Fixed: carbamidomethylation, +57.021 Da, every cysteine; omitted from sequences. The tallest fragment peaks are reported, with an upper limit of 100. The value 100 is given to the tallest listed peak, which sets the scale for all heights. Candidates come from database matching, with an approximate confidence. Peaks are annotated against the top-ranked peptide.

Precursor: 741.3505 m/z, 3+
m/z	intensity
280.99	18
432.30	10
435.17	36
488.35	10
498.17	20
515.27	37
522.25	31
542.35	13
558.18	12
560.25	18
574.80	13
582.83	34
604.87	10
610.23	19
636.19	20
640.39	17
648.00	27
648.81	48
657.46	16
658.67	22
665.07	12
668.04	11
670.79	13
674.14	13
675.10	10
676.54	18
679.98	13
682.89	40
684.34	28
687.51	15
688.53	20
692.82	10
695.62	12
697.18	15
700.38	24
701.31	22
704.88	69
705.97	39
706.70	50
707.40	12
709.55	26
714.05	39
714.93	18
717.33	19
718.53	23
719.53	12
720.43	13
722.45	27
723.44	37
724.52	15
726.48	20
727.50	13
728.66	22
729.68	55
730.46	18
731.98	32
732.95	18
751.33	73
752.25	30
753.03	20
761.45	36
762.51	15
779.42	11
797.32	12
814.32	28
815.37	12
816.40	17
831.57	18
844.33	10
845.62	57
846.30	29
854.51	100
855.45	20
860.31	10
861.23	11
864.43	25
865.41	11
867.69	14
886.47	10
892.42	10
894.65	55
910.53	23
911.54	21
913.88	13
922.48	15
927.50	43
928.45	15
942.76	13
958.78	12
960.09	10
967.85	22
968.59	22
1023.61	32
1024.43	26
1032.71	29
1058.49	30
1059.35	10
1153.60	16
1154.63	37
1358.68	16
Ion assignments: y3 at 435.17, y4 at 522.25, y5 at 636.19, y6 at 751.33, y7 at 864.43, y10(2+) at 582.83, y12(2+) at 704.88, y13(2+) at 761.45, y15(2+) at 854.51, y18(2+) at 1032.71, b5 at 515.27, b8 at 814.32, b9 at 927.50, b10 at 1058.49, b11(2+) at 558.18, b13 at 1358.68, b13(2+) at 679.98, b17(2+) at 894.65, b5-NH3 at 498.17, b8-NH3 at 797.32, y6 M+1 at 752.25, b8 M+1 at 815.37, y7 M+1 at 865.41, b9 M+1 at 928.45, b10 M+1 at 1059.35
Likeliest peptide: SAENLGELLMGDQIDNSPYR
Assignment confidence: secure, 99%
Also possible: none
Mods: none; Formula: C93H148N26O35S; Monoisotopic mass: 2221.0321 Da; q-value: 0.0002; Neutral mass: 2221.030 Da

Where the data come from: The digest was prepared with trypsin. The data were collected using CID fragmentation. Low-resolution MS/MS; allow 0.5 m/z on fragment masses.